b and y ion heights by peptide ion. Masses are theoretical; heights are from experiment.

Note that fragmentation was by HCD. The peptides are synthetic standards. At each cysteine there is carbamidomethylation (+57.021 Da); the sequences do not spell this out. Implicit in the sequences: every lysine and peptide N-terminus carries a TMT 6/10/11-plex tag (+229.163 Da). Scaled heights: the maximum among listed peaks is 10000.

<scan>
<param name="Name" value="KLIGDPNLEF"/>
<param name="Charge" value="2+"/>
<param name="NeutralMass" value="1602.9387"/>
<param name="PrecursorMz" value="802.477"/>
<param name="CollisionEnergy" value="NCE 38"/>
<x>166.086 493.326 541.852 587.428 598.874 619.309 655.416 700.512 719.937 813.596 870.618 985.645 1196.740</x>
<rel_int>200 10000 600 600 4199 100 700 400 400 300 200 1100 300</rel_int>
<label>"y1" "b5(2+)" "b6(2+)" "b1" "b7(2+)" "y5" "b8(2+)" "b2" "b9(2+)" "b3" "b4" "b5" "b7"</label>
</scan>

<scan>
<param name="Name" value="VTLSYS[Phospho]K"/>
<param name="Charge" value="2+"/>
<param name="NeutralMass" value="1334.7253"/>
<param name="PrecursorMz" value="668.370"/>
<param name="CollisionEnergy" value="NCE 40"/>
<x>329.239 376.276 430.286 543.370 630.402 793.466</x>
<rel_int>9902 10000 8501 5000 4800 1000</rel_int>
<label>"b1" "y1" "b2" "b3" "b4" "b5"</label>
</scan>

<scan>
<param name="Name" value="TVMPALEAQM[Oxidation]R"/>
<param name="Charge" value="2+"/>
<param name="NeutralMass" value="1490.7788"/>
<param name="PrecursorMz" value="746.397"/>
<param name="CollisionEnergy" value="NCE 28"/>
<x>175.119 331.218 430.286 521.250 561.327 729.417 834.414 842.501 931.467 971.543 1042.580 1062.507 1161.575 1170.639</x>
<rel_int>2600 4700 7002 2100 10000 2100 400 2100 3999 3201 1000 1000 1000 900</rel_int>
<label>"y1" "b1" "b2" "y4" "b3" "b5" "y7" "b6" "y8" "b7" "b8" "y9" "y10" "b9"</label>
</scan>

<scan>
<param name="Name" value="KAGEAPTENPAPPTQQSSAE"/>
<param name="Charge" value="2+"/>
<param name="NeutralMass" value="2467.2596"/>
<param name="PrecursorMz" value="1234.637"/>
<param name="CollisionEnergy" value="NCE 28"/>
<x>521.220 587.428 649.279 658.465 762.925 811.451 844.529 847.379 910.501 915.566 944.432 974.531 1015.469 1038.560 1082.076 1112.522 1125.592 1161.110 1242.709 1356.752 1524.842 1553.708</x>
<rel_int>200 300 200 300 700 100 600 400 100 1100 10000 200 200 300 200 1000 100 300 700 1000 2300 100</rel_int>
<label>"y5" "b1" "y6" "b2" "b11(2+)" "b12(2+)" "b4" "y8" "b14(2+)" "b5" "y9" "b15(2+)" "y10" "b16(2+)" "b17(2+)" "y11" "b18(2+)" "b19(2+)" "b8" "b9" "b11" "y15"</label>
</scan>

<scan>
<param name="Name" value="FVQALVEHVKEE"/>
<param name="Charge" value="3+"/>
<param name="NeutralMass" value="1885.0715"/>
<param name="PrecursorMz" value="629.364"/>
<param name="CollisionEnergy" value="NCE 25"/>
<x>377.239 435.748 476.307 500.269 549.803 577.332 604.366 606.345 626.866 634.361 675.403 733.429 788.487 870.488 887.555 999.531 1016.598 1098.599</x>
<rel_int>400 6201 500 2100 1500 6401 1200 1200 8599 10000 3301 4600 3799 2700 1400 1500 2400 600</rel_int>
<label>"b1" "y5(2+)" "b2" "y6(2+)" "y7(2+)" "b8(2+)" "b3" "y8(2+)" "b9(2+)" "y3" "b4" "y4" "b5" "y5" "b6" "y6" "b7" "y7"</label>
</scan>

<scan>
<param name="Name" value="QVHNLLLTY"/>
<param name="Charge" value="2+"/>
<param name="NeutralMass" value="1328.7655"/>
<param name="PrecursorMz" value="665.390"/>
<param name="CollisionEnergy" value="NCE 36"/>
<x>182.081 283.129 354.703 358.229 411.245 457.297 467.787 594.356 708.399 821.483 934.567</x>
<rel_int>300 400 10000 300 5000 800 700 1100 1000 800 500</rel_int>
<label>"y1" "y2" "b4(2+)" "b1" "b5(2+)" "b2" "b6(2+)" "b3" "b4" "b5" "b6"</label>
</scan>

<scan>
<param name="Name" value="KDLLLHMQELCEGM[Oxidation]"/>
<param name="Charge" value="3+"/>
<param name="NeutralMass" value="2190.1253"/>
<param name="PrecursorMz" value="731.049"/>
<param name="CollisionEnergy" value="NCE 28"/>
<x>166.053 223.075 351.731 352.117 408.273 464.815 512.148 521.357 587.428 589.887 625.232 655.407 702.455 719.436 754.275 783.958 815.539 840.500 920.515 928.623 985.036 1013.547 1041.707 1150.433 1178.766 1309.807</x>
<rel_int>7100 7500 2000 1700 400 1100 3501 2200 100 5498 1000 3301 700 4600 300 10000 200 8398 3201 400 4299 3501 800 100 400 100</rel_int>
<label>"y1" "y2" "b2(2+)" "y3" "b3(2+)" "b4(2+)" "y4" "b5(2+)" "b1" "b6(2+)" "y5" "b7(2+)" "b2" "b8(2+)" "y6" "b9(2+)" "b3" "b10(2+)" "b11(2+)" "b4" "b12(2+)" "b13(2+)" "b5" "y9" "b6" "b7"</label>
</scan>

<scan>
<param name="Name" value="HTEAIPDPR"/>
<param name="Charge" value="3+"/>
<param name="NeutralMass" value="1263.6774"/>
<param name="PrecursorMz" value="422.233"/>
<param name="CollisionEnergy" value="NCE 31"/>
<x>175.119 184.118 234.642 242.629 272.172 299.163 334.682 367.229 468.277 484.251 597.319 668.357 781.441</x>
<rel_int>1000 100 300 500 10000 2000 2500 800 200 500 1400 3701 500</rel_int>
<label>"y1" "b1(2+)" "b2(2+)" "y4(2+)" "y2" "b3(2+)" "b4(2+)" "b1" "b2" "y4" "b3" "b4" "b5"</label>
</scan>

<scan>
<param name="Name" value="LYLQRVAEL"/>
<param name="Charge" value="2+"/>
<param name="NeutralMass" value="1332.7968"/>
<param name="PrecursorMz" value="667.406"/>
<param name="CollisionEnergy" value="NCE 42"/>
<x>132.102 261.145 332.182 343.254 452.284 501.819 506.318 537.337 587.351 601.858 619.402 715.410 747.460 828.494 991.557</x>
<rel_int>1100 300 300 8101 4900 800 10000 1000 1000 1300 7700 1500 2700 1400 3301</rel_int>
<label>"y1" "y2" "y3" "b1" "b5(2+)" "b6(2+)" "b2" "b7(2+)" "y5" "b8(2+)" "b3" "y6" "b4" "y7" "y8"</label>
</scan>

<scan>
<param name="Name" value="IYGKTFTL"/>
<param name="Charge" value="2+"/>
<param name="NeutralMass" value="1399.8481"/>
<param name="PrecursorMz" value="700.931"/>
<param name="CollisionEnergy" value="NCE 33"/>
<x>132.102 233.150 343.254 460.802 506.318 511.326 529.808 563.339 584.860 635.384 838.524 895.545 920.597 1058.608</x>
<rel_int>100 700 10000 2400 2700 3601 200 1000 7500 8799 500 2400 300 5898</rel_int>
<label>"y1" "y2" "b1" "b4(2+)" "b2" "b5(2+)" "y7(2+)" "b3" "b6(2+)" "b7(2+)" "y5" "y6" "b4" "y7"</label>
</scan>

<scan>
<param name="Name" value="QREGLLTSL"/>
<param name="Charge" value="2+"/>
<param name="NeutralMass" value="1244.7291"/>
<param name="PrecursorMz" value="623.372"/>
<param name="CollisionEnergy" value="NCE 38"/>
<x>132.102 219.134 320.182 350.701 358.229 407.243 463.785 514.309 557.825 643.372 700.394 813.478 888.515 926.562 1027.610</x>
<rel_int>3765 10000 1720 2366 1505 6021 6987 8174 5913 538 860 3118 1075 2581 968</rel_int>
<label>"y1" "y2" "y3" "b4(2+)" "b1" "b5(2+)" "b6(2+)" "b7(2+)" "b8(2+)" "b3" "b4" "b5" "y8" "b6" "b7"</label>
</scan>

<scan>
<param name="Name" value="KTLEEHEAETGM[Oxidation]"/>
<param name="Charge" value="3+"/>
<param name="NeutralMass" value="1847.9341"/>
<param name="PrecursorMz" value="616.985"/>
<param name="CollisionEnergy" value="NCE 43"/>
<x>166.053 223.075 294.218 324.122 344.742 401.284 465.805 530.326 587.428 598.856 663.377 688.476 698.895 763.417 801.560 930.602 1059.645</x>
<rel_int>3701 2500 200 500 400 700 3501 10000 400 3501 1700 200 600 200 200 500 800</rel_int>
<label>"y1" "y2" "b1(2+)" "y3" "b2(2+)" "b3(2+)" "b4(2+)" "b5(2+)" "b1" "b6(2+)" "b7(2+)" "b2" "b8(2+)" "b9(2+)" "b3" "b4" "b5"</label>
</scan>